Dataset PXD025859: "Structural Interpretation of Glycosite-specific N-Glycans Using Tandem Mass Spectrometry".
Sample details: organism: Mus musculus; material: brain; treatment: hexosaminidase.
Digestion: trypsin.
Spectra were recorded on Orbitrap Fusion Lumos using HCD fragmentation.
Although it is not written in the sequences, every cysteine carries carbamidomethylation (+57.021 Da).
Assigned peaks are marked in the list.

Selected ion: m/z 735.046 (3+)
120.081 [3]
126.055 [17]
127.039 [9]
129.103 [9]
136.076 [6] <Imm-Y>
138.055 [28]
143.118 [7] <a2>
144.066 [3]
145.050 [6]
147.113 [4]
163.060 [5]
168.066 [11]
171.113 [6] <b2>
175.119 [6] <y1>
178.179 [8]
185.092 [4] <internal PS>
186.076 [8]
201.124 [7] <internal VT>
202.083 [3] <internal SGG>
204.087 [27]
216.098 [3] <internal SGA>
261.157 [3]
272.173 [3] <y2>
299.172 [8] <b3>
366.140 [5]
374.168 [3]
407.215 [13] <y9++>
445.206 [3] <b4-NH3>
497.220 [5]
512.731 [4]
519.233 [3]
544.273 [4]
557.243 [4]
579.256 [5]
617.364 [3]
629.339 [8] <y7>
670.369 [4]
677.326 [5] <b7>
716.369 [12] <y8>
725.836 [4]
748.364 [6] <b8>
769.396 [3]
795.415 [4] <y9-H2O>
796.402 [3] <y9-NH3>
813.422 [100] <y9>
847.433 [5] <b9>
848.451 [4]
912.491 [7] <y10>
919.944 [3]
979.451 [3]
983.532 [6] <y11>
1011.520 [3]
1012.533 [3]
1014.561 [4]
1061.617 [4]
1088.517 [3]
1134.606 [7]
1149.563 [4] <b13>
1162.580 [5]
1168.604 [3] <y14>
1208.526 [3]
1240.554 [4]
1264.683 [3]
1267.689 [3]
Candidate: AVQYSGAAVTSGGAAVPSGGAATPR (almost certain)
Chemical formula: C93H151N29O33
Bonds covered: 14 of 24
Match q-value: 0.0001
Protein match: Armadillo repeat-containing X-linked protein 2 (Armcx2, Q6A058)
Residues: 319-343
Neutral mass: 2202.116 Da
Order not fixed by the main ion series: A1-V2, Y4-A7, T10-S11, G19-T23